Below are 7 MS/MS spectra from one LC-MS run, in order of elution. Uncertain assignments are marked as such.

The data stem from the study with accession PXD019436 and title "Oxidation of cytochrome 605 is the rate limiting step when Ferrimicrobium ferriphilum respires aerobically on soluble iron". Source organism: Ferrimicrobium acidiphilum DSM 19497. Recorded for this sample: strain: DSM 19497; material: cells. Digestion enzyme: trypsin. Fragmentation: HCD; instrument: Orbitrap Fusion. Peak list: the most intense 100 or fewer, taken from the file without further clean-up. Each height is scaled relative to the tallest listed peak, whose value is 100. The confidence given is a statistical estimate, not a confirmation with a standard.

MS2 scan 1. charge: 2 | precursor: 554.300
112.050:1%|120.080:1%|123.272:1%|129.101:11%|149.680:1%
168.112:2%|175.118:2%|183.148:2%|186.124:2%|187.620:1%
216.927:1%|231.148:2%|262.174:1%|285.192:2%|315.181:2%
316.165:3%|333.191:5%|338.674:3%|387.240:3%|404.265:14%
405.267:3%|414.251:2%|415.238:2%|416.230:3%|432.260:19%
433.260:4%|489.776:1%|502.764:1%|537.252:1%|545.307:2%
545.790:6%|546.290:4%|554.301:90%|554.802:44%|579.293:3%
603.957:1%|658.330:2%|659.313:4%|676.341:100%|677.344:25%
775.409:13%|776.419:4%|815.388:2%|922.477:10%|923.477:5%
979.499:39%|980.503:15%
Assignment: KGFVPYGPSR
Confidence: 99%
Alternatives: none close
Calculated mass: 1106.5873 Da; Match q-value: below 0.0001; Protein match: Gluconate 5-dehydrogenase (gno, A0A0D8FTQ0); Order taken from the database: Y6-S9
Peaks accounted for:
676.341: y_6
554.301: parent^2+
554.802: parent^2+ iso1
979.499: y_9
677.344: y_6 iso1
432.260: b_4
980.503: y_9 iso1
404.265: a_4
775.409: y_7
922.477: y_8
545.790: parent-17^2+
923.477: y_8 iso1
333.191: b_3
776.419: y_7 iso1
546.290: parent-17^2+ iso1
659.313: y_6-17
433.260: b_4 iso1
316.165: b_3-17
579.293: y_5
338.674: y_6^2+
405.267: a_4 iso1
658.330: y_6-18
315.181: b_3-18
168.112: b_2-18
175.118: y_1
414.251: b_4-18
415.238: b_4-17
186.124: b_2
120.080: Imm-F

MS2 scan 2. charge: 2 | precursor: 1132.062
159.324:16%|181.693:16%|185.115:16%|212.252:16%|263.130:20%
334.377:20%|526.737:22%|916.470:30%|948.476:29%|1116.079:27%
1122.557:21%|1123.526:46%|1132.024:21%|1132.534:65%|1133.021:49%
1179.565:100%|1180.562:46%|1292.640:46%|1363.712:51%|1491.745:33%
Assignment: GSAEVQSLQAIGSSGTGASAESLR
Confidence: 60%
Alternatives: other [40%]
Peaks accounted for:
1179.565: y_13
1180.562: y_13 iso1
1292.640: y_14
1491.745: y_16
948.476: y_10
1122.557: y_12

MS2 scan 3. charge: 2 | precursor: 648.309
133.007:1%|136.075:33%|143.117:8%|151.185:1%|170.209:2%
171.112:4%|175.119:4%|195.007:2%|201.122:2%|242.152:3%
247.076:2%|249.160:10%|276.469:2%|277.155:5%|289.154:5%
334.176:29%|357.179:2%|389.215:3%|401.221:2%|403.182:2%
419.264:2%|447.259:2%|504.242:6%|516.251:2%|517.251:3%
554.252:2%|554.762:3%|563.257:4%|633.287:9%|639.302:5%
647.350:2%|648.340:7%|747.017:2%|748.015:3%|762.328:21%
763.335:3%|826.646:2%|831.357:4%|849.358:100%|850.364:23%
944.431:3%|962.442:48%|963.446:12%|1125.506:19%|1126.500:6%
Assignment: GLYLSEEDVDR
Confidence: 99%
Alternatives: none close
Calculated mass: 1294.6041 Da; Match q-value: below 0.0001; Protein match: ATP-dependent zinc metalloprotease FtsH (ftsH2, A0A0D8FQF6); Order taken from the database: G1-L2, V9-D10
Peaks accounted for:
849.358: y_7
962.442: y_8
136.075: Imm-Y
334.176: b_3
850.364: y_7 iso1
762.328: y_6
1125.506: y_9
963.446: y_8 iso1
249.160: LY-28 internal
633.287: y_5
143.117: a_2
504.242: y_4
277.155: LY internal
639.302: parent-18^2+
175.119: y_1
563.257: y_9^2+
171.112: b_2
389.215: y_3
944.431: y_8-18
763.335: y_6 iso1
447.259: b_4
201.122: LS internal
419.264: a_4
554.252: y_9-18^2+

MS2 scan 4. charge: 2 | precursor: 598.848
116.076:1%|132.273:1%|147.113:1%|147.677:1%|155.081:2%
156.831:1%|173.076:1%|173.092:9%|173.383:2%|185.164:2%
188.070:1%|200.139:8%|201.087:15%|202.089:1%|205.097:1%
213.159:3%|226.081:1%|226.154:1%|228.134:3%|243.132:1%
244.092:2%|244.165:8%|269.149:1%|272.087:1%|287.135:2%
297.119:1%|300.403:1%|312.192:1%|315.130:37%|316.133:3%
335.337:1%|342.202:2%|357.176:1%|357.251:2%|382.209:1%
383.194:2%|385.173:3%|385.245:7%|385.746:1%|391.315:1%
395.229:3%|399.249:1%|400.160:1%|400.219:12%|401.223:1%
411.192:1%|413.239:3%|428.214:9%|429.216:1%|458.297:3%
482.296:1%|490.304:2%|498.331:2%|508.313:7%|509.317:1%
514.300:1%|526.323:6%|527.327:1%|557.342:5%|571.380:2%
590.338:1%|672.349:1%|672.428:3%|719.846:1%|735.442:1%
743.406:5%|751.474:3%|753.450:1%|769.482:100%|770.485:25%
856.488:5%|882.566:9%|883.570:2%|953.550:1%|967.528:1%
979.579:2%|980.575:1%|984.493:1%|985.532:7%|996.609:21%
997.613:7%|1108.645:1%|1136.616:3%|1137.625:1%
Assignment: AENLPTLTLPK
Confidence: 99%
Alternatives: none close
Calculated mass: 1195.6812 Da; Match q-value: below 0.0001; Protein match: Cysteine-rich secretory protein family protein (FEAC_13360, A0A0D8FV72); Order taken from the database: A1-E2
Peaks accounted for:
769.482: y_7
315.130: b_3
770.485: y_7 iso1
996.609: y_9
201.087: b_2
400.219: a_4
173.092: a_2
428.214: b_4
882.566: y_8
244.165: y_2
200.139: NL-28 internal
997.613: y_9 iso1
385.245: y_7^2+
526.323: PTLTL internal
413.239: PTLT internal
228.134: NL internal
316.133: b_3 iso1
672.428: y_6
458.297: y_4
751.474: y_7-18
883.570: y_8 iso1
357.251: y_3
979.579: y_9-17
287.135: a_3
571.380: y_5
244.092: EN internal
527.327: PTLTL internal iso1
385.746: y_7^2+ iso1
401.223: a_4 iso1
297.119: b_3-18
980.575: y_9-17 iso1
411.192: b_4-17
226.081: EN-18 internal
590.338: parent-17^2+
357.176: ENL internal
226.154: y_2-18
429.216: b_4 iso1
147.113: y_1
312.192: LPT internal
202.089: b_2 iso1

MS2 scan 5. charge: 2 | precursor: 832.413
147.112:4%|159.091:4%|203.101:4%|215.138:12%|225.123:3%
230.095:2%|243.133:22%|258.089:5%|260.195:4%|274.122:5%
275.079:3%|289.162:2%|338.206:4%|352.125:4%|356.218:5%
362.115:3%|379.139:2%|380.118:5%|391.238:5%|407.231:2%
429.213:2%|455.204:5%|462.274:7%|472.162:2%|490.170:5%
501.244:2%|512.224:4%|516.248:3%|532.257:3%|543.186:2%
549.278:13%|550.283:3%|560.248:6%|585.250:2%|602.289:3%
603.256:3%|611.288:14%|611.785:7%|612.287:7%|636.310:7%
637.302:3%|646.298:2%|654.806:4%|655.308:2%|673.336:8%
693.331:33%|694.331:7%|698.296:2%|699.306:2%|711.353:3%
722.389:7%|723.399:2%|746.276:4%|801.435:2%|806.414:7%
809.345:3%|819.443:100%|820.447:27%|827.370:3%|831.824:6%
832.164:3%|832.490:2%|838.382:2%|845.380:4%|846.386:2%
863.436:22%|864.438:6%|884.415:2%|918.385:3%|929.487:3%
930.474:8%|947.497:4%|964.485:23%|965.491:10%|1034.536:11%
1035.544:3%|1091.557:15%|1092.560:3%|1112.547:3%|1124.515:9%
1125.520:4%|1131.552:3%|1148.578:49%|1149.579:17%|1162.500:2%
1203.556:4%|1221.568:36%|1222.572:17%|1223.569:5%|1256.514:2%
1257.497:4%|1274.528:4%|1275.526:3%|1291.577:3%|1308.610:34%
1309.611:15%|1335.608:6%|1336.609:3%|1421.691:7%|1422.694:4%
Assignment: ELLC(+57.02)GGSQPPYAMIK
Confidence: 99%
Alternatives: none close
Calculated mass: 1662.8109 Da; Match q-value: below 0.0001; Protein match: Long-chain-fatty-acid--CoA ligase (FEAC_00250, A0A0D8FY06); Order taken from the database: E1-L2, P10-Y11
Peaks accounted for:
819.443: y_7
1148.578: y_11
1308.610: y_12
820.447: y_7 iso1
243.133: b_2
1149.579: y_11 iso1
1091.557: y_10
1309.611: y_12 iso1
215.138: a_2
1034.536: y_9
930.474: y_8-17
673.336: PPYAMI internal
722.389: y_6
1421.691: y_13
462.274: y_4
356.218: b_3
274.122: LC(+57.02) internal
391.238: y_3
654.806: y_12^2+
947.497: y_8
845.380: b_8
338.206: b_3-18
1422.694: y_13 iso1
147.112: y_1
260.195: y_2
275.079: C(+57.02)GG internal
1291.577: y_12-17
1092.560: y_10 iso1
516.248: b_4
1035.544: y_9 iso1
711.353: y_13^2+
362.115: C(+57.02)GGS internal
225.123: b_2-18
827.370: b_8-18
1131.552: y_11-17
429.213: PPYA internal
646.298: y_12-17^2+
846.386: b_8 iso1
655.308: y_12^2+ iso1
723.399: y_6 iso1
Likely interfering peptide: GNNGAYDAGPGWNPC(+57.02)TGLGSPYGGR/3 at m/z 832.37, with y_3 289.162, y_5 549.278, y_6 636.310, y_7 693.331, y_8 806.414, y_9 863.436, y_10 964.485, y_11 1124.515, y_12 1221.568, y_13 1335.608

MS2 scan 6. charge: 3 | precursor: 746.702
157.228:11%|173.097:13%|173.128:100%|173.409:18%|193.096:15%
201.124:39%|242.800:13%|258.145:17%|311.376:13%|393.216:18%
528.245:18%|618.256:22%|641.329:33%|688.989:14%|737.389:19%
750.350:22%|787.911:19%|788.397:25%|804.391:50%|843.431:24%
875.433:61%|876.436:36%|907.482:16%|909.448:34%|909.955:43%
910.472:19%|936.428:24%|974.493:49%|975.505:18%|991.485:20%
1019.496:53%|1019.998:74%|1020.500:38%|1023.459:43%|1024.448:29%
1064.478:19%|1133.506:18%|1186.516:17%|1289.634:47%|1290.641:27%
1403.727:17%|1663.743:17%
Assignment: SLGYDQTAIDSIVAYIDEHK
Confidence: 99%
Alternatives: none close
Calculated mass: 2237.0852 Da; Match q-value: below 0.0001; Protein match: Vitamin B12-dependent ribonucleotide reductase (nrdJ, A0A0D8FYV7); Order taken from the database: S1-L2, D5-Q6, A8-I9, S11-I12, D17-K20
Peaks accounted for:
173.128: a_2
1019.998: y_18^2+ iso1
875.433: y_7
1019.496: y_18^2+
804.391: y_6
974.493: y_8
1289.634: y_11
909.955: y_16^2+ iso1
201.124: b_2
1020.500: y_18^2+ iso2
876.436: y_7 iso1
909.448: y_16^2+
641.329: y_5
1290.641: y_11 iso1
843.431: y_15-17^2+
787.911: y_14^2+
1064.478: b_10
737.389: y_13^2+
1133.506: b_11-18
975.505: y_8 iso1
528.245: y_4
258.145: b_3
Likely interfering peptide: SAFYSWASNMEAK/2 at m/z 746.33, with y_7 750.350, y_8 936.428, y_9 1023.459, y_10 1186.516

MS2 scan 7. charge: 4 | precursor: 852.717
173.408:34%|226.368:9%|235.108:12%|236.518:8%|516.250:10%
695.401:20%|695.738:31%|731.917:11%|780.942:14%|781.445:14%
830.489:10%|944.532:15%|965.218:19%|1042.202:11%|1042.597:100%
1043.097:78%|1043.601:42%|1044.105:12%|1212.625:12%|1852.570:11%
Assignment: DFPGVPEGVVDVIPVDLVVGAILTAAAHPPESVK
Confidence: 60%
Alternatives: other [40%]
Peaks accounted for:
1042.597: y_21^2+
1043.097: y_21^2+ iso1
1043.601: y_21^2+ iso2
695.738: y_21^3+ iso1
695.401: y_21^3+
944.532: y_19^2+
781.445: y_16^2+ iso1
780.942: y_16^2+
235.108: a_2
1044.105: y_21^2+ iso3
516.250: b_5
830.489: y_17^2+